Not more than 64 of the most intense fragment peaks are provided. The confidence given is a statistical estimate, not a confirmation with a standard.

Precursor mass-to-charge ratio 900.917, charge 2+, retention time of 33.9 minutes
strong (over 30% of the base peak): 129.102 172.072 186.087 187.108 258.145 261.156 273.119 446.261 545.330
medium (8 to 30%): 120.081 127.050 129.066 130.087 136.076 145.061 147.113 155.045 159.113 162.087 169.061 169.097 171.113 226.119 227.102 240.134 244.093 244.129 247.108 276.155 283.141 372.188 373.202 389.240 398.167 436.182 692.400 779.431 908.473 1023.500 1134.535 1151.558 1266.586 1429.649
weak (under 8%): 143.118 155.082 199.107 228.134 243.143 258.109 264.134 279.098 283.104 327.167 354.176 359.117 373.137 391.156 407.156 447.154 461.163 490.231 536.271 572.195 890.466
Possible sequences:
1. VSGQYDQDESFVGLEK (confidence 0.99)
Chemical formula: C78H117N19O30
Matched intensity: 73%
Backbone bonds with an ion: 14 of 15
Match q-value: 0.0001
Observed mass: 1799.819 Da
Order taken from the database: V1-S2
Ion assignments:
* 120.08 = F immonium
* 127.05 = internal SG-H2O
* 129.10 = y1-H2O
* 130.09 = y1-NH3
* 136.08 = Y immonium
* 143.12 = internal GL-CO
* 145.06 = internal SG
* 147.11 = y1
* 159.11 = a2
* 169.10 = b2-H2O
* 171.11 = internal GL
* 186.09 = internal GQ
* 187.11 = b2
* 226.12 = b3-H2O
* 244.09 = internal DQ
* 244.13 = b3
* 258.15 = y2-H2O
* 273.12 = internal SGQ
* 276.16 = y2
* 279.10 = internal YD
* 354.18 = b4-H2O
* 359.12 = internal DQD
* 372.19 = b4
* 373.14 = internal QDE
* 389.24 = y3
* 407.16 = internal QYD
* 436.18 = internal SGQY
* 446.26 = y4
* 545.33 = y5
* 692.40 = y6
* 779.43 = y7
* 890.47 = y8-H2O
* 908.47 = y8
* 1023.50 = y9
* 1134.54 = y10-NH3
* 1151.56 = y10
* 1266.59 = y11
* 1429.65 = y12

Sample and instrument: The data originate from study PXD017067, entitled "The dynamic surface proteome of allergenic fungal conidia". Sample details: organism: Alternaria alternata; material: resting conidia. The peptides result from digestion with trypsin. Acquisition was done on Q Exactive.